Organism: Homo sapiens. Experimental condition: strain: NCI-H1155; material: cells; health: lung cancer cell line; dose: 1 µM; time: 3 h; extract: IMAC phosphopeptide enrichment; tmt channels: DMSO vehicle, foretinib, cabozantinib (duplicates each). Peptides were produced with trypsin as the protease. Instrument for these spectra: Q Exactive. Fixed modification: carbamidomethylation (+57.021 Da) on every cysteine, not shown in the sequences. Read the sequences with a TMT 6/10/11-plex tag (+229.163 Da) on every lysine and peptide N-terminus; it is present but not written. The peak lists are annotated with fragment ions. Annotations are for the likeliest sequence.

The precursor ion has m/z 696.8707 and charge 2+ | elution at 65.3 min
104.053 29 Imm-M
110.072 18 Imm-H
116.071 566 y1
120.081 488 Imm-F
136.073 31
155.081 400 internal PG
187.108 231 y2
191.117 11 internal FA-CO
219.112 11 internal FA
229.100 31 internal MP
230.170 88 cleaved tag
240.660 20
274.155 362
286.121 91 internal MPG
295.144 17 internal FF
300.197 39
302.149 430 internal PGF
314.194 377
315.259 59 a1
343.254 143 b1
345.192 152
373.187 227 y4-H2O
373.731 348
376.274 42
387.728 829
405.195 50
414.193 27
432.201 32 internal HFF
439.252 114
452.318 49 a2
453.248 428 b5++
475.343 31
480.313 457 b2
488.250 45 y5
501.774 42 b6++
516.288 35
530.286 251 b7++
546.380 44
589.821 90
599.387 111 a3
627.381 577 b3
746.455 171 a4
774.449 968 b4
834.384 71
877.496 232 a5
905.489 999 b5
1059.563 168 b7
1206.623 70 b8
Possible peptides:
* LHFFMPGFAP	99%
Modified residues: only the fixed ones | Theoretical neutral mass: 1391.7263 Da | Error: +0.4 ppm | Intensity explained: 74% | Cleavage: one end was not made by the enzyme | Order not fixed by the main ion series: none